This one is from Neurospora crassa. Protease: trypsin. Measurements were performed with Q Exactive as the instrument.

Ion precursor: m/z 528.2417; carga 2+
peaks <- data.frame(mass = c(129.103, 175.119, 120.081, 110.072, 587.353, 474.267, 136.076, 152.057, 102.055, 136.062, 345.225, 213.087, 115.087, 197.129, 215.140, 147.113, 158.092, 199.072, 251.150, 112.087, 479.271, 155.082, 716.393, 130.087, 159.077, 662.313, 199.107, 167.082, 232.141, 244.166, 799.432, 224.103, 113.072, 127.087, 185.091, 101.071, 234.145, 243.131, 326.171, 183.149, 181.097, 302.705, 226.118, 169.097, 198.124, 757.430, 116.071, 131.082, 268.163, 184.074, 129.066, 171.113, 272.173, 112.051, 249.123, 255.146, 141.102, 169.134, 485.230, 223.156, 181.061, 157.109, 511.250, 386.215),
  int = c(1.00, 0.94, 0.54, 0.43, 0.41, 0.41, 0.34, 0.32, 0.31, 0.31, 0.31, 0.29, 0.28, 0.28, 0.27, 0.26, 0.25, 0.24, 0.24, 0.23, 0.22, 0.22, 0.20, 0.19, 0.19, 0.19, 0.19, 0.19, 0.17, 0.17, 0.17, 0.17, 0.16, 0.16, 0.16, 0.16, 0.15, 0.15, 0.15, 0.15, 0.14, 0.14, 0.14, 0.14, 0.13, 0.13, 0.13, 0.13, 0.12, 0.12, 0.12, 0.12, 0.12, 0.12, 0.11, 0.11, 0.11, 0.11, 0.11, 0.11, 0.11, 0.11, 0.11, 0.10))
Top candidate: AST(ph)ELELGR (fairly confident)
Molecular formula: C40H71N12O19P; Calculated monoisotopic mass: 1054.4696 Da; Precursor mass error: -0.7 ppm; Intensity explained: 27%; Cleavages seen: 7 of 8; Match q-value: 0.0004; Order taken from the database: A1-S2
Annotation: y1 +R at 175.119, y2 +G at 232.141, y3 +L at 345.225, y4 +E at 474.267, y5 +L at 587.353, y6 +E at 716.393, b2 +AS at 159.077, y1-H2O at 157.109, y1-NH3 at 158.092, y7-H3PO4 at 799.432, a2 at 131.082, immonium E at 102.055, immonium R-NH3 at 112.087